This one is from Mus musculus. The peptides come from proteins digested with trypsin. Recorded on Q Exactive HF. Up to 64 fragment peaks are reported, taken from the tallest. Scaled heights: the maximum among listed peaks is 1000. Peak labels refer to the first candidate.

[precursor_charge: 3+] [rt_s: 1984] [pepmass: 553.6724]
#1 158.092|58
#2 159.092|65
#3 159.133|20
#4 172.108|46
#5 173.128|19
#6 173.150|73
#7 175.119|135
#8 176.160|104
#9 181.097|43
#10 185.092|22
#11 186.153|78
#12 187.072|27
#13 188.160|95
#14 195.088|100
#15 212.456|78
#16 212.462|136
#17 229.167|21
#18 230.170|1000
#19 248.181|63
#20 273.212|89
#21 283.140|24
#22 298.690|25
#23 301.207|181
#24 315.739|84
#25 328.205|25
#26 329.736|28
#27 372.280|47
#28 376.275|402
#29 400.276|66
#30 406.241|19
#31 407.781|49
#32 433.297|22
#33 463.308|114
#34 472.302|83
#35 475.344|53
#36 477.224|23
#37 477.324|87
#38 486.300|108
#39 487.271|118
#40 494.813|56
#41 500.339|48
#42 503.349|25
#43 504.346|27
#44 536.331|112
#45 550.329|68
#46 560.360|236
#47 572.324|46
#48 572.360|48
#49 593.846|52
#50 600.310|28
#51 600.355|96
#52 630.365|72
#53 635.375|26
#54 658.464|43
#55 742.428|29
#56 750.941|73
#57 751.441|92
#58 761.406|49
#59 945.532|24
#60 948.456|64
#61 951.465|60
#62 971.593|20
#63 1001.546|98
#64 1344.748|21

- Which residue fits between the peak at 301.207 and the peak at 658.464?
  A difference of 357.257 is observed; it matches lysine (K) with a TMT 6/10/11-plex tag, residue mass 357.258.

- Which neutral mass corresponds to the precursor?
  The m/z less the proton mass (1.00728), all multiplied by 3, is 1657.995 Da.

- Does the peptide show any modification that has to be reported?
  Yes, it carries a TMT 6/10/11-plex tag on the N-terminus, a TMT 6/10/11-plex tag on K2 and a TMT 6/10/11-plex tag on K9.

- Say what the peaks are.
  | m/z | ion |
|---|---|
| 376.275 | y(1) +K[TMT6plex] |
| 463.308 | y(2) +S |
| 560.360 | y(3) +P |
| 1001.546 | y(7) |
| 301.207 | b(1) +[TMT6plex]-A |
| 658.464 | b(2) +K[TMT6plex] |
| 329.736 | b(2)^2 |
| 971.593 | b(5) +PSE |
| 486.300 | b(5)^2 |
| 550.329 | b(6)^2 +Q |
| 273.212 | a(1) |
| 230.170 | intact tag |

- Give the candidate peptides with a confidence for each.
  - [TMT6plex]-AK[TMT6plex]PSEQPSK[TMT6plex] 99%

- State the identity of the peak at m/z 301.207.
  Peak at m/z 301.207, assigned b(1): the first residue (A), charge 1+.

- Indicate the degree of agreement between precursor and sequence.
  Calculated m/z 553.6730 implies an error of -1.1 ppm.

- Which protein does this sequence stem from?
  WASH complex subunit 2 (Washc2, Q6PGL7), residues 597 to 605.

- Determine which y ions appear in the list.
  y1, y2, y3 and y7.